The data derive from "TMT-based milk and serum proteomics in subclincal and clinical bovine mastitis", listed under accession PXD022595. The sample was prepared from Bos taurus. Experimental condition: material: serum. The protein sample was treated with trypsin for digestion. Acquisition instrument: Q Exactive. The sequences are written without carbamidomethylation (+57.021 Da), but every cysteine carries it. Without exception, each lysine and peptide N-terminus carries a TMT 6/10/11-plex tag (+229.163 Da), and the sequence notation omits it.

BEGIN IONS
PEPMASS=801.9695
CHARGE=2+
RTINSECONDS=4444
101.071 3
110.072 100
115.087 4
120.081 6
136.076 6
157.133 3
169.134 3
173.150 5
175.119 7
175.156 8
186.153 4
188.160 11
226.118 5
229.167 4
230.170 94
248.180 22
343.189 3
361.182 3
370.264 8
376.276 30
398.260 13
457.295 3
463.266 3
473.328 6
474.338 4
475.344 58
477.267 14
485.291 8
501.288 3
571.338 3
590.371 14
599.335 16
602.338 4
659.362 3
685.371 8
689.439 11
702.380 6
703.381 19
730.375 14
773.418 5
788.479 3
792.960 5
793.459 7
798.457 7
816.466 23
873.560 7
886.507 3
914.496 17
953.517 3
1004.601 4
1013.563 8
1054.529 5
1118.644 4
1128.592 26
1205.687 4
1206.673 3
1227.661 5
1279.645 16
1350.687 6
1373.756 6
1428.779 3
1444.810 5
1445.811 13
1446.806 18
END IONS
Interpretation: PASNMAIVDVK
P(correct): 99%
Calculated monoisotopic mass: 1601.9217 Da; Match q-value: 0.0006; Protein: Alpha-2-macroglobulin (A2M, Q7SIH1); Organism: Bos taurus; Neutral mass: 1601.924 Da; Stretches of unproven order: P1-A2, A6-I7
Fragment ions:
* 230.170 = tag ion
* 475.344 = y2
* 376.276 = y1
* 1128.592 = b9
* 914.496 = b7
* 599.335 = b4
* 730.375 = b5
* 590.371 = y3
* 398.260 = b2
* 689.439 = y4
* 1013.563 = b8
* 370.264 = a2
* 485.291 = b3
* 793.459 = prec-NH3++
* 873.560 = y6
* 702.380 = a5
* 792.960 = prec-H2O++
* 1227.661 = b10
* 1004.601 = y7
* 1118.644 = y8
* 571.338 = a4
* 457.295 = a3
* 886.507 = a7